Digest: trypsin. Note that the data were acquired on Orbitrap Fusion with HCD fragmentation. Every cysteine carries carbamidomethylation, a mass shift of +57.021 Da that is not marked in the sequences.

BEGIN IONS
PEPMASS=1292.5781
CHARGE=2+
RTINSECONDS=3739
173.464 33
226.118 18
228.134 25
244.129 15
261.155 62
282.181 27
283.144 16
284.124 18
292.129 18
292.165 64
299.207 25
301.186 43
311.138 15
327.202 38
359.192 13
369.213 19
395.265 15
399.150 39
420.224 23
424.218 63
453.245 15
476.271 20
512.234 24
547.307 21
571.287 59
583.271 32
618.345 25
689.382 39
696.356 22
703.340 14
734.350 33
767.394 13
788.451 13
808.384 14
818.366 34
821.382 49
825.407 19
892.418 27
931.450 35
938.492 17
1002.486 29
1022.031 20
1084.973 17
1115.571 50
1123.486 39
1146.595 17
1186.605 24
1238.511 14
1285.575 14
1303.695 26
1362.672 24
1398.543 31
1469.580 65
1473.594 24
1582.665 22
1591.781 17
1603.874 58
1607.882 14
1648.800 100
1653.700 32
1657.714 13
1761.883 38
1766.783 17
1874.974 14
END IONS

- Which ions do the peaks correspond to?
  261.16 y_2, 424.22 y_3, 571.29 y_4, 734.35 y_5, 821.38 y_6, 892.42 y_7, 1123.49 y_9, 1238.51 y_10, 1398.54 y_11, 1469.58 y_12, 1582.67 y_13, 1653.70 y_14, 1766.78 y_15, 292.13 b_3, 420.22 b_4, 703.34 b_7, 818.37 b_8, 931.45 b_9, 1002.49 b_10, 1115.57 b_11, 1186.61 b_12, 244.13 y_2-NH3, 283.14 int(YF-CO), 284.12 int(PGE), 292.17 int(YK), 311.14 int(YF), 399.15 int(PGED), 512.23 int(PGEDI), 583.27 int(PGEDIA)

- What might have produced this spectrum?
  AGYKPGEDIAIACDCAASYFYNK
Conf.: 99%

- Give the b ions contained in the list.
  b3, b4, b7, b8, b9, b10, b11 and b12.

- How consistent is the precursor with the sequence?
  Using the theoretical m/z of 1292.5778, one obtains an error of +0.2 ppm.

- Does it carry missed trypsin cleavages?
  None were missed.